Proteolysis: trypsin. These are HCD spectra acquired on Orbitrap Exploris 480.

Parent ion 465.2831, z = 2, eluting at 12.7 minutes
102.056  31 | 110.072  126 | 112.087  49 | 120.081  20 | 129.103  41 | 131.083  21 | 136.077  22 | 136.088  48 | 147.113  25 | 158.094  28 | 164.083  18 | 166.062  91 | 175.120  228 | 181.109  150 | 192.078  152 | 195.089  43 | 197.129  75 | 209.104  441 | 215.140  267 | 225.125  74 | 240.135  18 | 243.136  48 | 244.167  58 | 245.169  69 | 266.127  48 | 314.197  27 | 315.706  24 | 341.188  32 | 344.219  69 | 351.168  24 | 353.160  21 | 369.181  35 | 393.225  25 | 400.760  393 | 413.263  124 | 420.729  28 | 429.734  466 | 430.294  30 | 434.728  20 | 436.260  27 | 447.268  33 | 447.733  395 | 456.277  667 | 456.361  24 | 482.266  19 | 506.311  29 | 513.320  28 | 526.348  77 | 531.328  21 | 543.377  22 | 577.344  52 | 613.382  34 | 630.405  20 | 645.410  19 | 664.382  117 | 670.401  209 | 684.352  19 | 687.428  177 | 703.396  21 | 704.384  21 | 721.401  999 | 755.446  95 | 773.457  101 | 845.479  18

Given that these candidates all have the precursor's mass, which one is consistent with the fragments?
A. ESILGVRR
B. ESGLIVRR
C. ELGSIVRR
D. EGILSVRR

Best fit: C
Ion types: b and y; matched: 4 for A, 5 for B, 10 for C and 6 for D.

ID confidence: confident, 99%
Annotation: 456.277 p-H2O^2+, 400.760 y7^2+, 215.140 a2, 175.120 y1, 670.401 y6-NH3, 687.428 y6, 413.263 y3-NH3, 755.446 b7, 526.348 y4-NH3, 225.125 b2-H2O, 344.219 y6^2+, 112.087 Imm-R-NH3, 243.136 b2, 369.181 b4-H2O, 613.382 y5-NH3, 102.056 a1, 430.294 y3, 158.094 y1-NH3, 314.197 y2-NH3, 315.706 y5^2+, 543.377 y4, 630.405 y5, 482.266 b5-H2O
Apparently also in the isolation window: AHGSALFAR (2+, m/z 465.25): 209.104 b2, 266.127 b3, 353.160 b4, 393.225 y3, 506.311 y4, 577.344 y5, 664.382 y6, 684.352 b7, 721.401 y7